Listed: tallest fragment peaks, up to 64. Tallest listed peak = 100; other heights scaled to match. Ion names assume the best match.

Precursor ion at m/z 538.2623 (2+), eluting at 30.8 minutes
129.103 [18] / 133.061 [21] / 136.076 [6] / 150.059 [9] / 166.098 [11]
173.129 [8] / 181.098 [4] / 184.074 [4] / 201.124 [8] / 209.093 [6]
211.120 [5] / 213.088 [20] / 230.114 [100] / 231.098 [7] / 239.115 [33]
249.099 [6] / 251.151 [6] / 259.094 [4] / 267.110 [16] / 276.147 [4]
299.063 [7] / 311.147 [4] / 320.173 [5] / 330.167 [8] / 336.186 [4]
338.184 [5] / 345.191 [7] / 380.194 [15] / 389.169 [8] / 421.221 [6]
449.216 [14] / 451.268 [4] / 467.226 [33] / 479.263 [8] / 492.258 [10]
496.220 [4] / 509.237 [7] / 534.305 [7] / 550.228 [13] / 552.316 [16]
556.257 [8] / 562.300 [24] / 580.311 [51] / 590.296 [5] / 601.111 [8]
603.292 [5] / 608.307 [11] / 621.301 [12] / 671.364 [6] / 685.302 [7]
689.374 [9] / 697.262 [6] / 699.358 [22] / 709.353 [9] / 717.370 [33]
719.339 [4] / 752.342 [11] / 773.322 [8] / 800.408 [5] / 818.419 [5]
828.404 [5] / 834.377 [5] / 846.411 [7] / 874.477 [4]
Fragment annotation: y1 (133.061), y2 (230.114), y4 (496.220), b2 (239.115), b3 (338.184), b4 (467.226), b5 (580.311), b6 (717.370), b7 (846.411), y2-NH3 (213.088), b3-H2O (320.173), b4-H2O (449.216), b5-H2O (562.300), b6-H2O (699.358), b7-H2O (828.404), a2 (211.120), a5 (552.316), a6 (689.374), a7 (818.419), int. TV-CO (173.129), int. TV (201.124), int. HE-H2O (249.099), int. IH (251.151), int. HE (267.110), int. TVE (330.167), int. EIH (380.194), int. VEIH (479.263), int. EIHE (509.237)
Hits:
1. HTVEIHEPN: 0.99
Error: +0.6 ppm
Explained intensity: 66%
Bond coverage: 7 of 8
Measured neutral mass: 1074.510 Da
Order not shown by the fragments: H1-T2

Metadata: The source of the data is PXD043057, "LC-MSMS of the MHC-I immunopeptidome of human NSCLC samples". In terms of species, the sample is from Homo sapiens. Sample conditions: material: lung tumor tissue; clinical group: non-small cell lung carcinoma; extract: MHC class I immunoprecipitation (W6/32), eluted peptides. Protease digestion: not performed. Data were collected on orbitrap.